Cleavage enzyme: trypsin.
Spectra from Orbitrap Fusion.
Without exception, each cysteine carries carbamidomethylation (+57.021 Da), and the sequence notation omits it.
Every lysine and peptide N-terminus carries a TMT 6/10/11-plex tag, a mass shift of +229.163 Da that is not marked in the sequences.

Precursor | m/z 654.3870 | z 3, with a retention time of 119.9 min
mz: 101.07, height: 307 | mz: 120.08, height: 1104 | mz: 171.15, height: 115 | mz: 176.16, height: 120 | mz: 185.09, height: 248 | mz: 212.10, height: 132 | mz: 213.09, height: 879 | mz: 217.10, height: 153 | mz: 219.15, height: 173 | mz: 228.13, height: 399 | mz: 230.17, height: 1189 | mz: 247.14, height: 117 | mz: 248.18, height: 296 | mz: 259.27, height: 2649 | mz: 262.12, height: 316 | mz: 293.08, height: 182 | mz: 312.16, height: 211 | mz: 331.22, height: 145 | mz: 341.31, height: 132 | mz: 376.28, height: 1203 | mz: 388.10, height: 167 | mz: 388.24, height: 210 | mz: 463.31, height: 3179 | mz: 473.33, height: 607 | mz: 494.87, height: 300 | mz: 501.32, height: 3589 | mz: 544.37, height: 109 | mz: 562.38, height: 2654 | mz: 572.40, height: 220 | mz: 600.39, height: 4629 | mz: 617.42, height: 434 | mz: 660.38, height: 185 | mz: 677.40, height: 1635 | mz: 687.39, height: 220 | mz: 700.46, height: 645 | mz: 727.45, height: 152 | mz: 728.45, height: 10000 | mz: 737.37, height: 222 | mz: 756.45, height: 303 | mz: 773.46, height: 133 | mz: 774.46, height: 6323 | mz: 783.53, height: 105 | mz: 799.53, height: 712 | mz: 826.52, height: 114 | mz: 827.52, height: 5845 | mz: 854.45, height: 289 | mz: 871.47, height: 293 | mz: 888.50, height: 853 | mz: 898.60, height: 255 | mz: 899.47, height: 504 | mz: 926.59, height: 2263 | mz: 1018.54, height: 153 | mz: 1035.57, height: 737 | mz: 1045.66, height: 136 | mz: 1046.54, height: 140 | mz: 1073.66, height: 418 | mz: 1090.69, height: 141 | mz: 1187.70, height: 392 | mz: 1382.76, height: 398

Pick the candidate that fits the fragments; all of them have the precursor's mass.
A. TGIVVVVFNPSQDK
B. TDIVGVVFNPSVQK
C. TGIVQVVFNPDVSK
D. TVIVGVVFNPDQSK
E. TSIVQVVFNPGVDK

TGIVQVVFNPDVSK, option C.

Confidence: 0.99
Annotation:
ion	m/z
immonium Q	101.07
immonium F	120.08
internal PD-CO	185.09
internal NP	212.10
internal PD	213.09
internal VF-CO	219.15
internal VQ	228.13
tag ion	230.17
internal VF	247.14
internal FN	262.12
internal PDV	312.16
b1	331.22
y1	376.28
b2	388.24
y2	463.31
a3	473.33
b3	501.32
y3-H2O	544.37
y3	562.38
a4	572.40
b4	600.39
y4-NH3	660.38
y4	677.40
a5	700.46
b5	728.45
y5-H2O	756.45
y5	774.46
a6	799.53
b6	827.52
y6-NH3	871.47
y6	888.50
a7	898.60
b7	926.59
y7-NH3	1018.54
y7	1035.57
a8	1045.66
b8	1073.66
b9	1187.70
b11-NH3	1382.76